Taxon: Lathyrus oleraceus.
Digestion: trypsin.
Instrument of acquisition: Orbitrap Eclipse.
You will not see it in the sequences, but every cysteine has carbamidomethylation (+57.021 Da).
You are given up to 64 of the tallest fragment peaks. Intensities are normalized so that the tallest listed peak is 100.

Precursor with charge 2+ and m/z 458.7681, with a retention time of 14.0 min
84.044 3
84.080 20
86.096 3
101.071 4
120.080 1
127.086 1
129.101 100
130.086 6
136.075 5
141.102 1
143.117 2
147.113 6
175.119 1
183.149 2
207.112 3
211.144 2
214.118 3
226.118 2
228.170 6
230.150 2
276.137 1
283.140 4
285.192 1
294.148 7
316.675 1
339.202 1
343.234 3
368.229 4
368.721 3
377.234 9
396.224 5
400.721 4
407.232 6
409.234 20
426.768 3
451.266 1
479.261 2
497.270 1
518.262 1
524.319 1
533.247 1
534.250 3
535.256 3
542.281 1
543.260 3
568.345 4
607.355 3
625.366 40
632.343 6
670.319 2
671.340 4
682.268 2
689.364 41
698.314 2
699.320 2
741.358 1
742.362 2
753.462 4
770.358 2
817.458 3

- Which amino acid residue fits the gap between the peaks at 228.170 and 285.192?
  The peaks are 57.022 apart, matching glycine (G) with residue mass 57.021.

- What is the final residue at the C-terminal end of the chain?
  Lysine, written K.

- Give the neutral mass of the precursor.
  The expression (m/z − 1.00728) × 2 evaluates to 915.522 Da.

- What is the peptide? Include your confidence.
  VKGPQLM[Oxidation]K (confidence 99%)

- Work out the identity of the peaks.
  84.04 immonium Q-NH3; 84.08 immonium K-NH3; 86.10 immonium L/I; 101.07 immonium Q; 129.10 y1-H2O; 130.09 y1-NH3; 147.11 y1; 211.14 b2-NH3; 228.17 b2; 230.15 y2-CH4SO; 276.14 y2-H2O; 283.14 internal-GPQ; 285.19 b3; 294.15 y2; 316.68 y5 2+; 339.20 internal-PQL; 343.23 y3-CH4SO; 377.23 y7-CH4SO 2+; 396.22 internal-GPQL; 400.72 y7-NH3 2+; 407.23 y3; 409.23 y7 2+; 426.77 p-CH4SO 2+; 518.26 y4-NH3; 568.35 y5-CH4SO; 625.37 y6-CH4SO; 632.34 y5; 689.36 y6; 753.46 y7-CH4SO; 817.46 y7